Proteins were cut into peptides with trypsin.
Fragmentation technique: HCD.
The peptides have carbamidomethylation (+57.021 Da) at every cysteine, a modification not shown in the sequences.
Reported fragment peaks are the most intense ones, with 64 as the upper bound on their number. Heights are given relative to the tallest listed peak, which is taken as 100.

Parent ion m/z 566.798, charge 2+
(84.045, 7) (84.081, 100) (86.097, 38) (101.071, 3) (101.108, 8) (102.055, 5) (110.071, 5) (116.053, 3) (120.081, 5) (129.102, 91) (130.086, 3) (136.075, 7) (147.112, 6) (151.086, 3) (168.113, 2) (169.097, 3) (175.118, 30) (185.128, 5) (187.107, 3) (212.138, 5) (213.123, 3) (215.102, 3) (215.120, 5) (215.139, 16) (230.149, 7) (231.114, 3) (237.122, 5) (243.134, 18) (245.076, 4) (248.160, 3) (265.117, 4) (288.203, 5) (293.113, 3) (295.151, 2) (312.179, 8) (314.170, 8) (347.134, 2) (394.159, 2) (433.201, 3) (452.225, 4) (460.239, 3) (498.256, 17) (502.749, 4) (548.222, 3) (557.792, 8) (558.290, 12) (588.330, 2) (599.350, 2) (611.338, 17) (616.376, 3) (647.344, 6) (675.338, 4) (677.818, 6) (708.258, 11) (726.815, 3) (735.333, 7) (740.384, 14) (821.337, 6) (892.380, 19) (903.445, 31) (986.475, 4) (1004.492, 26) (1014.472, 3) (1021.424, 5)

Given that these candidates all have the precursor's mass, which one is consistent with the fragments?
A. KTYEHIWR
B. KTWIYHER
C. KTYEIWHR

KTYEIWHR, candidate C. Matched b and y ions stand at 8 for A, 6 for B and 10 for C.

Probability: 0.99
Peaks accounted for: 84.045 = Imm-E-18 | 84.081 = Imm-K-17 | 86.097 = Imm-L/I | 101.108 = a1 | 102.055 = Imm-E | 110.071 = Imm-H | 136.075 = Imm-Y | 175.118 = y1 | 212.138 = b2-18 | 213.123 = b2-17 | 230.149 = b2 | 295.151 = y2-17 | 312.179 = y2 | 394.159 = int TYE | 452.225 = y6^2+ | 498.256 = y3 | 502.749 = y7^2+ | 557.792 = p-18^2+ | 611.338 = y4 | 740.384 = y5 | 903.445 = y6 | 986.475 = y7-18 | 1004.492 = y7